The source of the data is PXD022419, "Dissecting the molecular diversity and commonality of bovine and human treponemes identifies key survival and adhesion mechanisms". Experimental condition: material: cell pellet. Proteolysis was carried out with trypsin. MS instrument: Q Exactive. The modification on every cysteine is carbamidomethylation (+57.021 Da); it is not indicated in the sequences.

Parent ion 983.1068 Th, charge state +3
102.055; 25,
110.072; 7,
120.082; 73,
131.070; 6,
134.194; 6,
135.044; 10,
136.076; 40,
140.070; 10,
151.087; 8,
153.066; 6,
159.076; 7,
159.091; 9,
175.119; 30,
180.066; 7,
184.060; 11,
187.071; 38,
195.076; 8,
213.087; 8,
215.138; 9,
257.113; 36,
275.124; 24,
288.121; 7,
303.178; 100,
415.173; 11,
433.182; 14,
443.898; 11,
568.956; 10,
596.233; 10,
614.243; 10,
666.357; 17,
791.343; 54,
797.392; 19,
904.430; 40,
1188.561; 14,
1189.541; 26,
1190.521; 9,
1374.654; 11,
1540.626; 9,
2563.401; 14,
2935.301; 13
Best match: ITGESEGTESFLGTDFSYNDMSYLQR (about even, 60%)
Measured neutral mass: 2946.299 Da
Labelled peaks: {"y2": 303.178, "imm F": 120.082, "imm Y": 136.076, "int(GE)": 187.071, "y1": 175.119, "y9": 1189.541, "imm E": 102.055, "y6": 797.392, "y5": 666.357, "b2": 215.138, "int(TGE)": 288.121, "int(TG)": 159.076}